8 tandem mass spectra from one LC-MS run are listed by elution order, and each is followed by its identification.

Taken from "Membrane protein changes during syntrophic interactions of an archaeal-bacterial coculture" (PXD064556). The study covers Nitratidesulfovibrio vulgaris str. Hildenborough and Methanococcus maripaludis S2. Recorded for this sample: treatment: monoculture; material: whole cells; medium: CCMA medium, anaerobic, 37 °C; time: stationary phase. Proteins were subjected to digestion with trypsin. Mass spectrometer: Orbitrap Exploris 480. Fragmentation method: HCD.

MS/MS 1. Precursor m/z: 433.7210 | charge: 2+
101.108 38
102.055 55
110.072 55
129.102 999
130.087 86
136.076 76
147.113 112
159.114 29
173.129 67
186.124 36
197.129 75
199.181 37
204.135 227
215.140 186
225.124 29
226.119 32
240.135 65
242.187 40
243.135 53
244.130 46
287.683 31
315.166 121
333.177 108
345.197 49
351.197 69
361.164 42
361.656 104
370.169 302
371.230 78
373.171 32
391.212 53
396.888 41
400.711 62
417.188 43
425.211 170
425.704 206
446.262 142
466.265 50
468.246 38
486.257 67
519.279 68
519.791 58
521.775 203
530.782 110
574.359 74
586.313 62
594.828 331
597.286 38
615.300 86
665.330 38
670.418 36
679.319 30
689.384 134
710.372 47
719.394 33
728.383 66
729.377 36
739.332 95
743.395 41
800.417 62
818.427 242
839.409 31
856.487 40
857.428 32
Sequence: M(ox)SLSDAVK
Chance of being right: 0.90
Formula: C35H63N9O14S; Calculated mass: 865.4215 Da; Precursor error: +6.8 ppm; Share of listed intensity explained: 26%; Bond coverage: 3 of 7; Precursor neutral mass: 865.427 Da
Explained peaks:
| m/z | ion |
|---|---|
| 147.113 | y(1) |
| 519.279 | y(5) |
| 719.394 | y(7) |
| 129.102 | y(1)-H2O |
| 130.087 | y(1)-NH3 |
| 351.197 | y(7)-H2O²⁺ |
| 417.188 | b(4)-H2O |
| 425.211 | precursor-NH3²⁺ |
| 101.108 | imm. K |

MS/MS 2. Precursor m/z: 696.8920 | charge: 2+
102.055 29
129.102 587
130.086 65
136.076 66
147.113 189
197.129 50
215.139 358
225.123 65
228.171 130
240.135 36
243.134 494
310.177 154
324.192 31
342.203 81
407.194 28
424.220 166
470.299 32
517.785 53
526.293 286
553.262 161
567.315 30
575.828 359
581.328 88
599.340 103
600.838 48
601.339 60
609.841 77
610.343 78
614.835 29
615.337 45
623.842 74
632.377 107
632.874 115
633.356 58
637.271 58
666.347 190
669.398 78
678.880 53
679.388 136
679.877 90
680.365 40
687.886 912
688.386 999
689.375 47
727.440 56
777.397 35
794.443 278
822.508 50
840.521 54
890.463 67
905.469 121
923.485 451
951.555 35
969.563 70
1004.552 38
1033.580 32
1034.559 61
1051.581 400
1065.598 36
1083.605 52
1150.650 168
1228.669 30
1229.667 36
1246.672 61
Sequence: ELVKEKIENYK
Chance of being right: 0.99
Formula: C63H105N15O20; Calculated mass: 1391.7660 Da; Precursor error: +2.5 ppm; Share of listed intensity explained: 85%; Bond coverage: 9 of 10; Precursor neutral mass: 1391.769 Da
Explained peaks:
| m/z | ion |
|---|---|
| 147.113 | y(1) |
| 310.177 | y(2) |
| 424.220 | y(3) |
| 553.262 | y(4) |
| 666.347 | y(5) |
| 794.443 | y(6) |
| 923.485 | y(7) |
| 1051.581 | y(8) |
| 526.293 | y(8)²⁺ |
| 1150.650 | y(9) |
| 575.828 | y(9)²⁺ |
| 243.134 | b(2) |
| 342.203 | b(3) |
| 470.299 | b(4) |
| 599.340 | b(5) |
| 727.440 | b(6) |
| 840.521 | b(7) |
| 969.563 | b(8) |
| 1083.605 | b(9) |
| 1246.672 | b(10) |
| 623.842 | b(10)²⁺ |
| 129.102 | y(1)-H2O |
| 130.086 | y(1)-NH3 |
| 407.194 | y(3)-NH3 |
| 905.469 | y(7)-H2O |
| 1034.559 | y(8)-NH3 |
| 517.785 | y(8)-NH3²⁺ |
| 567.315 | y(9)-NH3²⁺ |
| 225.123 | b(2)-H2O |
| 324.192 | b(3)-H2O |
| 581.328 | b(5)-H2O |
| 822.508 | b(7)-H2O |
| 951.555 | b(8)-H2O |
| 1065.598 | b(9)-H2O |
| 1228.669 | b(10)-H2O |
| 614.835 | b(10)-H2O²⁺ |
| 102.055 | a(1) |
| 215.139 | a(2) |
| 687.886 | precursor-H2O²⁺ |
| 228.171 | VK internal |
| 136.076 | imm. Y |
| 688.386 | precursor-H2O²⁺ 13C |
| 1229.667 | b(10)-H2O 13C |

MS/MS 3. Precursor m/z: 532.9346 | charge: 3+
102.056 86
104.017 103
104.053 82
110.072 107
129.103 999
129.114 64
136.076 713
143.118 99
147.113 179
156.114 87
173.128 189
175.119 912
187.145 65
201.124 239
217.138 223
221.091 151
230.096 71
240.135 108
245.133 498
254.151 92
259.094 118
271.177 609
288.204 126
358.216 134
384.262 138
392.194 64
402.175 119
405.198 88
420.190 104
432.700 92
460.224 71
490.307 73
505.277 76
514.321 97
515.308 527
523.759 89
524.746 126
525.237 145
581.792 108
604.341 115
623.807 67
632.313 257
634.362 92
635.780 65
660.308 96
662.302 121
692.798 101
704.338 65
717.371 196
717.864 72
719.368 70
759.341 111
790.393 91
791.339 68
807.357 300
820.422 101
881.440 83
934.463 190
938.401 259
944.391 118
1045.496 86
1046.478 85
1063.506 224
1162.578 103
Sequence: YGITVENTDNTNKK
Chance of being right: 0.99
Formula: C67H109N19O26; Calculated mass: 1595.7791 Da; Precursor error: +1.8 ppm; Share of listed intensity explained: 34%; Bond coverage: 11 of 13; Precursor neutral mass: 1595.782 Da
Explained peaks:
| m/z | ion |
|---|---|
| 147.113 | y(1) |
| 490.307 | y(4) |
| 604.341 | y(5) |
| 719.368 | y(6) |
| 820.422 | y(7) |
| 934.463 | y(8) |
| 1063.506 | y(9) |
| 1162.578 | y(10) |
| 581.792 | y(10)²⁺ |
| 632.313 | y(11)²⁺ |
| 717.371 | y(13)²⁺ |
| 221.091 | b(2) |
| 129.103 | y(1)-H2O |
| 1045.496 | y(9)-H2O |
| 1046.478 | y(9)-NH3 |
| 623.807 | y(11)-NH3²⁺ |
| 102.056 | imm. E |
| 136.076 | imm. Y |

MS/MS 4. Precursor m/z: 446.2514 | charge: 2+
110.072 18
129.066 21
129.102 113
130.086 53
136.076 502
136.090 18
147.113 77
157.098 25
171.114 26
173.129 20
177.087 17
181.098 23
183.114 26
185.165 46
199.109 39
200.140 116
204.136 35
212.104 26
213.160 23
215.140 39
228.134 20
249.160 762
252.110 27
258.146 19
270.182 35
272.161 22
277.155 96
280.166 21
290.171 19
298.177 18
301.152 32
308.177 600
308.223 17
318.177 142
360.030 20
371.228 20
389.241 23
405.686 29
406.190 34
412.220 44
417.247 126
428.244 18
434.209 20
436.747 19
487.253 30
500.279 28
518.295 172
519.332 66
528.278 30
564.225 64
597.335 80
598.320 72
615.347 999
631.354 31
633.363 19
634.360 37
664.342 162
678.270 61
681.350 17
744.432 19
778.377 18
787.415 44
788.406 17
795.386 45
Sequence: YIPTVNGK
Chance of being right: 0.99
Formula: C41H66N10O12; Calculated mass: 890.4862 Da; Precursor error: +2.3 ppm; Share of listed intensity explained: 74%; Bond coverage: 6 of 7; Precursor neutral mass: 890.488 Da
Explained peaks:
| m/z | ion |
|---|---|
| 147.113 | y(1) |
| 204.136 | y(2) |
| 318.177 | y(3) |
| 417.247 | y(4) |
| 518.295 | y(5) |
| 615.347 | y(6) |
| 308.177 | y(6)²⁺ |
| 277.155 | b(2) |
| 129.102 | y(1)-H2O |
| 130.086 | y(1)-NH3 |
| 301.152 | y(3)-NH3 |
| 500.279 | y(5)-H2O |
| 597.335 | y(6)-H2O |
| 598.320 | y(6)-NH3 |
| 249.160 | a(2) |
| 171.114 | PT-CO internal |
| 181.098 | PT-H2O internal |
| 199.109 | PT internal |
| 280.166 | PTV-H2O internal |
| 298.177 | PTV internal |
| 412.220 | PTVN internal |
| 136.076 | imm. Y |

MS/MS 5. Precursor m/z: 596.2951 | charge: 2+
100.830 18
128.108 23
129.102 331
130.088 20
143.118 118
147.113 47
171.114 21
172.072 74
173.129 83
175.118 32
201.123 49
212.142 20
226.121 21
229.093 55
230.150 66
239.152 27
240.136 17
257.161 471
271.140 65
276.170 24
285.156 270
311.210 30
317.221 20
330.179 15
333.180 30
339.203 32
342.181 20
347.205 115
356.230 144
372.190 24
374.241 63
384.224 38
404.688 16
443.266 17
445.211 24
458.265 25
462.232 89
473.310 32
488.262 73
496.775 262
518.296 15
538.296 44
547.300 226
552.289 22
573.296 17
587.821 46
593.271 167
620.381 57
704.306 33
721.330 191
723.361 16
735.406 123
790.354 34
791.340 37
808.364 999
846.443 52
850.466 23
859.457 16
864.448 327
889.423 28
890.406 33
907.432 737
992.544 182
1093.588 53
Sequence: GGGIVSQMDATR
Chance of being right: 0.99
Formula: C47H82N16O18S; Calculated mass: 1190.5714 Da; Precursor error: +3.6 ppm; Share of listed intensity explained: 58%; Bond coverage: 9 of 11; Precursor neutral mass: 1190.576 Da
Explained peaks:
| m/z | ion |
|---|---|
| 175.118 | y(1) |
| 276.170 | y(2) |
| 347.205 | y(3) |
| 462.232 | y(4) |
| 593.271 | y(5) |
| 721.330 | y(6) |
| 808.364 | y(7) |
| 404.688 | y(7)²⁺ |
| 907.432 | y(8) |
| 172.072 | b(3) |
| 285.156 | b(4) |
| 384.224 | b(5) |
| 330.179 | y(3)-NH3 |
| 704.306 | y(6)-NH3 |
| 790.354 | y(7)-H2O |
| 791.340 | y(7)-NH3 |
| 889.423 | y(8)-H2O |
| 890.406 | y(8)-NH3 |
| 257.161 | a(4) |
| 356.230 | a(5) |
| 143.118 | GI-CO internal |
| 171.114 | GI internal |

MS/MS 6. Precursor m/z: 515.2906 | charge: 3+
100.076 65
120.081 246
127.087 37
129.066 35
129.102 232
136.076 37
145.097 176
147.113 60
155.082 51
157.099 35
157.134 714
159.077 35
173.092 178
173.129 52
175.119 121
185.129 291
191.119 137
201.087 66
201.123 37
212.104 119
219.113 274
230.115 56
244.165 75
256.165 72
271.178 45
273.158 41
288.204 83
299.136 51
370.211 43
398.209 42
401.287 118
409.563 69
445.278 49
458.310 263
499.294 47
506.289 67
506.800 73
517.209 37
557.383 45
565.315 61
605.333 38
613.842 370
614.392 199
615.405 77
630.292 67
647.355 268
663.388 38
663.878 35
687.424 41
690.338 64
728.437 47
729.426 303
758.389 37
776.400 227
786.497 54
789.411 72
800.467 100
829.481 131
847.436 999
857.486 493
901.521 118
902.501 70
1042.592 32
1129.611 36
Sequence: FAVPSNVTEIKNPK
Chance of being right: 0.99
Formula: C70H114N18O21; Calculated mass: 1542.8406 Da; Precursor error: +6.1 ppm; Share of listed intensity explained: 22%; Bond coverage: 8 of 13; Precursor neutral mass: 1542.850 Da
Explained peaks:
| m/z | ion |
|---|---|
| 147.113 | y(1) |
| 244.165 | y(2) |
| 728.437 | y(6) |
| 829.481 | y(7) |
| 1042.592 | y(9) |
| 1129.611 | y(10) |
| 565.315 | y(10)²⁺ |
| 613.842 | y(11)²⁺ |
| 409.563 | y(11)³⁺ |
| 219.113 | b(2) |
| 129.102 | y(1)-H2O |
| 605.333 | y(11)-NH3²⁺ |
| 191.119 | a(2) |
| 120.081 | imm. F |

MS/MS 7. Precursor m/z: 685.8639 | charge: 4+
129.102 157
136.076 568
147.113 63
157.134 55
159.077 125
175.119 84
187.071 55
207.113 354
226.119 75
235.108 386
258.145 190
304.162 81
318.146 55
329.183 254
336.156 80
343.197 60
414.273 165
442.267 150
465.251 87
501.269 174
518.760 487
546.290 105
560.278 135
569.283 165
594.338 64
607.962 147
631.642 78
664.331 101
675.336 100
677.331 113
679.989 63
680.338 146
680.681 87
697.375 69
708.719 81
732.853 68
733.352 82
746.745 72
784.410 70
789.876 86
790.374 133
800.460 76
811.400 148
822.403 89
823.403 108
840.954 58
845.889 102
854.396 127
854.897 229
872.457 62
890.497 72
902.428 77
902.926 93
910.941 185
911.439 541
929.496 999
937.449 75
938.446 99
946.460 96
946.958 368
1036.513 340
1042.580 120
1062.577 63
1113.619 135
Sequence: DAGPYLTSGVVIVKDKDEGVNASIHR
Chance of being right: 0.90
Formula: C119H194N34O40; Calculated mass: 2739.4192 Da; Precursor error: +2.7 ppm; Share of listed intensity explained: 13%; Bond coverage: 7 of 25; Precursor neutral mass: 2739.426 Da
Explained peaks:
| m/z | ion |
|---|---|
| 175.119 | y(1) |
| 697.375 | y(6) |
| 784.410 | y(14)²⁺ |
| 840.954 | y(15)²⁺ |
| 890.497 | y(16)²⁺ |
| 1062.577 | y(20)²⁺ |
| 708.719 | y(20)³⁺ |
| 187.071 | b(2) |
| 159.077 | a(2) |
| 136.076 | imm. Y |
Looks chimeric with: TGVALPEETIAAAK, 2+, precursor 685.88. Ions: y(1) 147.113, b(3) 258.145, b(4) 329.183, b(5) 442.267, y(9) 929.496, y(10) 1042.580, y(11) 1113.619

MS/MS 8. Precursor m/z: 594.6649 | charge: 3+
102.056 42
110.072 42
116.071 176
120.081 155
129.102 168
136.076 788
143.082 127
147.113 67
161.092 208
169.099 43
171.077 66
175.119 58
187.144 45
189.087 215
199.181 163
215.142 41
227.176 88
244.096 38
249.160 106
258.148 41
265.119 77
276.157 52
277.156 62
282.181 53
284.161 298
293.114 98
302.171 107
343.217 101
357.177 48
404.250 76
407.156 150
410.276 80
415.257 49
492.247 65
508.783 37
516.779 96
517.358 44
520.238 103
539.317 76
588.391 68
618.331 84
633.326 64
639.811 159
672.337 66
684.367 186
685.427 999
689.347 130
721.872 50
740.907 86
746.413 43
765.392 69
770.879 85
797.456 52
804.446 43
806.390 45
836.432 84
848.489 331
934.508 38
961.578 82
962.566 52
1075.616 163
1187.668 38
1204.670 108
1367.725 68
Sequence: STLIYENLYPALKEK
Chance of being right: 0.99
Formula: C83H132N18O25; Calculated mass: 1780.9611 Da; Precursor error: +6.6 ppm; Share of listed intensity explained: 76%; Bond coverage: 11 of 14; Precursor neutral mass: 1780.973 Da
Explained peaks:
| m/z | ion |
|---|---|
| 147.113 | y(1) |
| 276.157 | y(2) |
| 404.250 | y(3) |
| 685.427 | y(6) |
| 343.217 | y(6)²⁺ |
| 848.489 | y(7) |
| 961.578 | y(8) |
| 1075.616 | y(9) |
| 1204.670 | y(10) |
| 1367.725 | y(11) |
| 684.367 | y(11)²⁺ |
| 740.907 | y(12)²⁺ |
| 797.456 | y(13)²⁺ |
| 189.087 | b(2) |
| 302.171 | b(3) |
| 415.257 | b(4) |
| 129.102 | y(1)-H2O |
| 258.148 | y(2)-H2O |
| 171.077 | b(2)-H2O |
| 284.161 | b(3)-H2O |
| 689.347 | b(6)-H2O |
| 161.092 | a(2) |
| 169.099 | PA internal |
| 187.144 | TL-CO internal |
| 199.181 | LI-CO internal |
| 215.142 | TL internal |
| 227.176 | LI internal |
| 244.096 | EN internal |
| 249.160 | IY-CO internal |
| 265.119 | YE-CO internal |
| 277.156 | IY internal |
| 282.181 | PAL internal |
| 293.114 | YE internal |
| 357.177 | ENL internal |
| 407.156 | YEN internal |
| 410.276 | PALK internal |
| 520.238 | IYEN internal |
| 539.317 | PALKE internal |
| 102.056 | imm. E |
| 136.076 | imm. Y |